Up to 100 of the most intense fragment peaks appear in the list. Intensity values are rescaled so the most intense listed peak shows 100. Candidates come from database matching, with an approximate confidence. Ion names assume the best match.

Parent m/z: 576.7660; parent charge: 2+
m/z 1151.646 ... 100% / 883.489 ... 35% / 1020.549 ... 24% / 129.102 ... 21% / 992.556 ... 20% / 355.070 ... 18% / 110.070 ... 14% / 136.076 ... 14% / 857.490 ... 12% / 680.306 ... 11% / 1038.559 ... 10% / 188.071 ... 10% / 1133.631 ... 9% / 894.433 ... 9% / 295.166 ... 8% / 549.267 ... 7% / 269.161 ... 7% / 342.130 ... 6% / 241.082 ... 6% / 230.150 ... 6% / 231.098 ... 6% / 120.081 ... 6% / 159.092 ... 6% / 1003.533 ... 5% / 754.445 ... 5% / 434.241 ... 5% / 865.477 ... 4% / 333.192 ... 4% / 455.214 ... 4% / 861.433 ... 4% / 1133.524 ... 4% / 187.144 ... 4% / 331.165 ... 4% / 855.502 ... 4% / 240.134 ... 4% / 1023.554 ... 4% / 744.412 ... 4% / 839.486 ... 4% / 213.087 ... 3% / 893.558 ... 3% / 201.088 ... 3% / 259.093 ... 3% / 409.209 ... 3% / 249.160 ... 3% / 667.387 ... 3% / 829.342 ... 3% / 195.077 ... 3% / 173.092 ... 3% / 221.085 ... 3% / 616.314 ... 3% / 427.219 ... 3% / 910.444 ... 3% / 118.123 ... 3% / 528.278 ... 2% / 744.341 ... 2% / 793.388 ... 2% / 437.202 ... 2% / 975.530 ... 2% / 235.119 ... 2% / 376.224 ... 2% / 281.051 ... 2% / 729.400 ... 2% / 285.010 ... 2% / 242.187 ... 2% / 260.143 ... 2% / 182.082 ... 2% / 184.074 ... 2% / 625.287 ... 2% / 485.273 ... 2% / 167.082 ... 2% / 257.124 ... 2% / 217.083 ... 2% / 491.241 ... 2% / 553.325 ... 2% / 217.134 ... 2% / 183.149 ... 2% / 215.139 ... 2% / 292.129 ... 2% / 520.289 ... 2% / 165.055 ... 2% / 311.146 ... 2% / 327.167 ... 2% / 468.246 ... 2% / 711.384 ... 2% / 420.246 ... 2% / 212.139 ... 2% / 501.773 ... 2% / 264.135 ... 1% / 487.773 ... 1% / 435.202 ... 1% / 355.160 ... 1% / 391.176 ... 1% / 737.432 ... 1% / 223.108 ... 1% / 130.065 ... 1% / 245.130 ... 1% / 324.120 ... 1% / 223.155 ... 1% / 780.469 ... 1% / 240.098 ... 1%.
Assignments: 333.192 = y2, 434.241 = y3, 549.267 = y4, 680.306 = y5, 793.388 = y6, 894.433 = y7, 259.093 = b2, 241.082 = b2-H2O, 342.130 = b3-H2O, 455.214 = b4-H2O, 231.098 = a2, 159.092 = imm W
Hits:
1. EETLMDTKW: high
PTMs: none
Elemental formula: C50H77N11O18S
Mass error: +0.5 ppm
Explained intensity: 13%
Backbone bonds with an ion: 6 of 8
Protein: Ephrin type-B receptor 3 (EPHB3, P54753)
Residues: 39-47
Order taken from the database: K8-W9
Another precursor seems to contribute: KENIMKLYL, charge 2, m/z 576.33; its peaks: 295.166 = y2, 485.273 = b4, 616.314 = b5, 667.387 = y5, 744.412 = b6, 780.469 = y6, 857.490 = b7, 1020.549 = b8, 1023.554 = y8

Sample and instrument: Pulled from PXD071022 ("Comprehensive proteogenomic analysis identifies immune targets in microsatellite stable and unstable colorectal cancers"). Sampled organism(s): Homo sapiens. Experimental condition: material: primary tumor tissue (sigmoid colon); clinical group: colon adenocarcinoma; extract: HLA class I peptides (W6/32 immunoprecipitation). No protease was used to prepare these peptides. The instrument was Orbitrap Ascend.